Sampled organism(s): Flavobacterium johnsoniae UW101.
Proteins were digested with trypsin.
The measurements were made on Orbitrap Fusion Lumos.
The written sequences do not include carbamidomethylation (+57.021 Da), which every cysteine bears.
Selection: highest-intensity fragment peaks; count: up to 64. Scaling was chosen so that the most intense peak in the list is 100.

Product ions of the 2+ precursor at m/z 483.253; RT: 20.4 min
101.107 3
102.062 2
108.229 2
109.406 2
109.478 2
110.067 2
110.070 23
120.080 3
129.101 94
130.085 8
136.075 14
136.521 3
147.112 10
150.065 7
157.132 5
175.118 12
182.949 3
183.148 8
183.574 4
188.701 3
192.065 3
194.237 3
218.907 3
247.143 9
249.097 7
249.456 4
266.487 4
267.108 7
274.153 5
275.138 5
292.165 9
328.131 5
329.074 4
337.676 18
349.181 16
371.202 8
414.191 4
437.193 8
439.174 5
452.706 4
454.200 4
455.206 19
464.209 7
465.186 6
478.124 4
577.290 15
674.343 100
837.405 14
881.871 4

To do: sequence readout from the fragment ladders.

Precursor record: m/z 483.253 | charge 2+ | neutral mass 964.491 Da.

y series | from C-terminus | start H2O + H+ (19.018):
y1 175.118: +156.100 = R
y3 349.181: +174.063 = possibly S + S
y4 464.209: +115.028 = D
y5 577.290: +113.081 = L/I
y6 674.343: +97.053 = P
y7 837.405: +163.062 = Y
The gap from the last y ion to the whole peptide (MH+) is 128.09, which corresponds to K

Reading, N- to C-terminus: KYPLD[174.063 Da]R (unresolved stretches are given as masses). Read L as L or I.

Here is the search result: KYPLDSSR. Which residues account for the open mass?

174.063 = SS (calculated 174.064)
Calculated mass 964.498 Da; observed 964.491 Da.

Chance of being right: 99%
Fragment assignments: a1 (101.107), immonium Y (136.075), y1 (175.118), b2-H2O (274.153), b2-NH3 (275.138), b2 (292.165), y6^2 (337.676), y3 (349.181), b3-H2O (371.202), y4 (464.209), y5 (577.290), y6 (674.343), y7 (837.405)